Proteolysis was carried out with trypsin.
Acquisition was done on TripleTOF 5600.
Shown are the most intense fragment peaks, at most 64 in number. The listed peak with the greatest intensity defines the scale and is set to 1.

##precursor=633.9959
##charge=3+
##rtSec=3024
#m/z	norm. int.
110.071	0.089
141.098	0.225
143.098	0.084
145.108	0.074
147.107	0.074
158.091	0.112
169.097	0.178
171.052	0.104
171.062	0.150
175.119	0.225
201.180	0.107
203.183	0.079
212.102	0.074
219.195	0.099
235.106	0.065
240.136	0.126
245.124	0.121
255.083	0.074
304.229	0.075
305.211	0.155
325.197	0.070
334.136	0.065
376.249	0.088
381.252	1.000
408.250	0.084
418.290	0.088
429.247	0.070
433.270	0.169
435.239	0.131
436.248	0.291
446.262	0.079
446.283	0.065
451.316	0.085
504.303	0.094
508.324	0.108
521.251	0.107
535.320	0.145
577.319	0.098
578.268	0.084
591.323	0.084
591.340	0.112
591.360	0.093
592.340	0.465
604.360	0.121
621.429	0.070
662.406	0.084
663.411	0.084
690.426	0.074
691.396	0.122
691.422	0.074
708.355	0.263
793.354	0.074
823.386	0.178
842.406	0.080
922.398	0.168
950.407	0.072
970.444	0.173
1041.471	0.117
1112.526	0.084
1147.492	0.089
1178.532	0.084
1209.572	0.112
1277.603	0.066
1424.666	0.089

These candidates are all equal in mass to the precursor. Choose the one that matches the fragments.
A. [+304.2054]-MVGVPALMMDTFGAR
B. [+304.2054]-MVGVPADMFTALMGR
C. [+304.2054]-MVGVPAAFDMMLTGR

The answer is C.

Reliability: very strong, 99%
What each peak is: 175.119 is y1 | 577.319 is y5 | 708.355 is y6 | 823.386 is y7 | 970.444 is y8 | 1041.471 is y9 | 521.251 is y9++ | 1112.526 is y10 | 1209.572 is y11 | 436.248 is b1 | 535.320 is b2 | 592.340 is b3 | 691.422 is b4 | 158.091 is y1-NH3 | 429.247 is y4-NH3 | 408.250 is a1 | 663.411 is a4 | 240.136 is int PAA | 305.211 is intact tag